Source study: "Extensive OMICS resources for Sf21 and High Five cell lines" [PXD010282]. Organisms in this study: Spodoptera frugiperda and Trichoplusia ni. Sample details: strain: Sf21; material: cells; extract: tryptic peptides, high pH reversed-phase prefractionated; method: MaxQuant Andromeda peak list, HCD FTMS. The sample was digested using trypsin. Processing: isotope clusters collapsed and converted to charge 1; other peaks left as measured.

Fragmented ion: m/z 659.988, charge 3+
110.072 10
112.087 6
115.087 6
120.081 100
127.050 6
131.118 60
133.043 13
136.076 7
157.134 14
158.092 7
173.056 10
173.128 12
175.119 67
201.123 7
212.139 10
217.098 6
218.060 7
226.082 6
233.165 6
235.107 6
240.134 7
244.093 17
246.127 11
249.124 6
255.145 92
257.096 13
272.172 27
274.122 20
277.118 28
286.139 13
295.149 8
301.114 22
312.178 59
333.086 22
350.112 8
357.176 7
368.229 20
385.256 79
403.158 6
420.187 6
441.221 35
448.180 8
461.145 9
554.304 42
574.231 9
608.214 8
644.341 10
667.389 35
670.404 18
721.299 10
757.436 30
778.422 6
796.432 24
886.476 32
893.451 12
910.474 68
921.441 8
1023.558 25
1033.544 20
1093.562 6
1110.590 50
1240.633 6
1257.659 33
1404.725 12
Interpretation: LC(cam)GDQFFSINELIEHR - 99%
PTMs: carbamidomethylation on C2; Chemical formula: C87H132N24O27S; Monoisotopic mass: 1976.9414 Da; Share of listed intensity explained: 60%; Backbone bonds with an ion: 12 of 15; Protein match: Probable inactive tRNA-specific adenosine deaminase-like protein 3 (LOC118279654, A0A9R0DIM5); Location: 158-173
Identified fragments:
110.07  imm H
112.09  imm R-NH3
120.08  imm F
133.04  imm C(cam)
158.09  y(1)-NH3
173.06  int(GD)
173.13  int(SI-CO)
175.12  y(1)
201.12  int(SI)
217.10  int(FS-H2O)
218.06  int(C(cam)G)
235.11  int(FS)
244.09  int(DQ)
246.13  a(2)
274.12  b(2)
295.15  y(2)-NH3
301.11  int(GDQ)
312.18  y(2)
333.09  int(C(cam)GD)
357.18  int(INE)
441.22  y(3)
448.18  int(GDQF)
461.15  int(C(cam)GDQ)
554.30  y(4)
574.23  b(5)
667.39  y(5)
721.30  b(6)
778.42  y(6)-H2O
796.43  y(6)
893.45  y(7)-NH3
910.47  y(7)
1023.56  y(8)
1093.56  y(9)-NH3
1110.59  y(9)
1240.63  y(10)-NH3
1257.66  y(10)
1404.73  y(11)